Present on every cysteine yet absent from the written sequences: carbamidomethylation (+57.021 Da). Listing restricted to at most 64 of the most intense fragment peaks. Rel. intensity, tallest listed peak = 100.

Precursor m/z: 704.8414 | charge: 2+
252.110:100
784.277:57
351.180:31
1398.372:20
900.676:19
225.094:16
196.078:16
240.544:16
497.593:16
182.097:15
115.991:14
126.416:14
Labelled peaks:
mz,ion
252.11,b2 +NH
351.18,b3 +V
Best hit: NHVAGQM[Oxidation]LHGGGSK
Estimated probability: 60%
Precursor neutral mass: 1407.668 Da

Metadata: Derived from Mus musculus. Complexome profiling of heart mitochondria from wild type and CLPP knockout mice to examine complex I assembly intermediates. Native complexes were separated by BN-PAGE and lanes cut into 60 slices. Conditions of this sample: material: heart mitochondria; extract: digitonin, BN-PAGE gel slices. The peptides result from digestion with trypsin. The instrument used was Q Exactive. Note that fragments of known charge are reported as if singly charged.